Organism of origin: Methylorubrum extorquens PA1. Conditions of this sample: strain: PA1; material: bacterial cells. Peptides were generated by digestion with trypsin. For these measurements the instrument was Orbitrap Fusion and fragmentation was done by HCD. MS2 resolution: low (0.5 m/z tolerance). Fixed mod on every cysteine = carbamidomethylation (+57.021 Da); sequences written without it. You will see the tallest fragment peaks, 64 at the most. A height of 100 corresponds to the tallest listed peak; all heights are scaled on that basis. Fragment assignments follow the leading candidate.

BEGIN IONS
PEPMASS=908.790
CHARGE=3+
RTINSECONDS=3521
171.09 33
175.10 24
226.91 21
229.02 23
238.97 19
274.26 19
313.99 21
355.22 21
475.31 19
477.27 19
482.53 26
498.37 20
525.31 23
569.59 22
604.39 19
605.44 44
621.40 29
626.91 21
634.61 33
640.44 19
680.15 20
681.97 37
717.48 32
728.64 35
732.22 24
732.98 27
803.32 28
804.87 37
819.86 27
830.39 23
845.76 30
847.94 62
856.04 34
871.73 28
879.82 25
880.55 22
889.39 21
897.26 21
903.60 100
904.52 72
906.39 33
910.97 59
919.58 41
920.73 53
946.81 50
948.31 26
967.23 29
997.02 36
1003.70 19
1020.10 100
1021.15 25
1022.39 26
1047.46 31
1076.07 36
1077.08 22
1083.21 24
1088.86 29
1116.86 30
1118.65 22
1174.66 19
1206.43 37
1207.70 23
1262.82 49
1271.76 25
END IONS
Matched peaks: 175.10 (y1); 475.31 (y4); 569.59 (y16+++); 604.39 (y5); 717.48 (y6); 732.22 (y14++ or b13++); 804.87 (y22+++); 903.60 (b17++); 919.58 (y8); 1047.46 (y9); 1076.07 (y20++); 1118.65 (y10); 1206.43 (y22++); 1262.82 (b11 or y12)
Likeliest peptide: IAEEMIFGKDKVTSGAQSDIEQATR, firm
Molecular formula: C115H190N32O42S; Calculated mass: 2723.3436 Da; Share of listed intensity explained: 24%; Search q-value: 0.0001; Taxon: Methylorubrum extorquens; Order not fixed by the main ion series: I1-E3, E4-M5, I6-K9, D10-G15, S18-D19, Q22-T24